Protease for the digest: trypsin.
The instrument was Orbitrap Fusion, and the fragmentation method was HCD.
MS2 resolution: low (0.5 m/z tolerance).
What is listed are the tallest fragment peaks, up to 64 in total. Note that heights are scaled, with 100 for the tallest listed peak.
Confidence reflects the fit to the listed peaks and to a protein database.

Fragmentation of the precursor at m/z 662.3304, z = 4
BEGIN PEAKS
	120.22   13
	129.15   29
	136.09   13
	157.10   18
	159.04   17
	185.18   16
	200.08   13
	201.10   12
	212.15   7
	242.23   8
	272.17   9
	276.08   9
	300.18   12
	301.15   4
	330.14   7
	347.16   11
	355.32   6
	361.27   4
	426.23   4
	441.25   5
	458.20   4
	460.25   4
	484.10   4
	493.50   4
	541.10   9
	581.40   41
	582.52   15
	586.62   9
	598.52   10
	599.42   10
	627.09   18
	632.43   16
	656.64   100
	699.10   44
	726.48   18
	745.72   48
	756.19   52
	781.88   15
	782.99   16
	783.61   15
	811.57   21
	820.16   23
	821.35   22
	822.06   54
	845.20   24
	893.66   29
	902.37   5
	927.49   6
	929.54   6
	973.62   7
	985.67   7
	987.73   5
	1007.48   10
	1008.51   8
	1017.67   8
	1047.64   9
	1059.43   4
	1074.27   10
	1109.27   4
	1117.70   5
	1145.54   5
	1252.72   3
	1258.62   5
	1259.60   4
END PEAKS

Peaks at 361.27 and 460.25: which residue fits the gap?
Gap 98.98: valine (V), residue mass 99.07.

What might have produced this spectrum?
LADLGDSERQAPEEKDFLATVEGR - 99%

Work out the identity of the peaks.
  120.22 imm. F
  157.10 y1-H2O or a2
  185.18 b2
  272.17 a3
  300.18 b3
  361.27 y3
  460.25 y4
  632.43 y6
  726.48 y19 3+
  756.19 b14 2+
  781.88 y14 2+
  811.57 b15-H2O 2+
  845.20 y23 3+ or y15 2+
  929.54 a9
  1007.48 y9
  1008.51 y9 isotope

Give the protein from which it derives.
G-patch domain and KOW motifs-containing protein (Gpkow, Q56A08), residues 30 to 53.

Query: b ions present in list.
b2, b3 and b14.